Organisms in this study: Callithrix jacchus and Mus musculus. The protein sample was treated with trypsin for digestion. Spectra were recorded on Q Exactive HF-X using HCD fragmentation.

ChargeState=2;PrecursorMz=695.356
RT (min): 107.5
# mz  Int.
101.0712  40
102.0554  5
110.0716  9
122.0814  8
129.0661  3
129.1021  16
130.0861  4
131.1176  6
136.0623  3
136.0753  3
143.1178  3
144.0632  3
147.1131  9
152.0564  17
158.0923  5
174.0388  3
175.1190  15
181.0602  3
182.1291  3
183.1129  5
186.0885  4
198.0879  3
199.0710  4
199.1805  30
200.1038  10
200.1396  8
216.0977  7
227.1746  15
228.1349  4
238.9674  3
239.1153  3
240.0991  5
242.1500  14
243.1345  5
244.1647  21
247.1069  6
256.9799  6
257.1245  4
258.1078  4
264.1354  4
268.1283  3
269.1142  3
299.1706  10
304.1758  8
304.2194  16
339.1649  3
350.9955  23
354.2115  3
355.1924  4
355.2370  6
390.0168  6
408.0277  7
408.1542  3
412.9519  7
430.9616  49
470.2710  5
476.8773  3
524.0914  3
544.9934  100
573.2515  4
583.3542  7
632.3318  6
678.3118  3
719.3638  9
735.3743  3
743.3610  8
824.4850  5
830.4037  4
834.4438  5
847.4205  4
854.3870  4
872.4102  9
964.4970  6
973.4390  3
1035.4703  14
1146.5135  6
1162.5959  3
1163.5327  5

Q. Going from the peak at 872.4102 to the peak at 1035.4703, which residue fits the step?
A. The distance between the peaks is 163.0601, which fits the residue mass of tyrosine (Y), 163.0633.

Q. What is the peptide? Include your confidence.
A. ILQYENEQQPK [99%]

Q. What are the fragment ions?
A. Imm-Q 101.0712 | Imm-E 102.0554 | y1-18 129.1021 | y1-17 130.0861 | Imm-Y 136.0753 | y1 147.1131 | a2 199.1805 | b2 227.1746 | y2 244.1647 | y3-18 354.2115 | y3-17 355.1924 | b3 355.2370 | y6 743.3610 | y7 872.4102 | y8 1035.4703 | y9-17 1146.5135 | y9 1163.5327

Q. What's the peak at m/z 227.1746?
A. That's b2 at m/z 227.1746, in other words the first 2 residues (IL), charge 1+.

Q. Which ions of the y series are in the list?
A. y1, y2, y6, y7, y8 and y9.

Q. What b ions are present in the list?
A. b2 and b3.

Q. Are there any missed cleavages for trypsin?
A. No, none.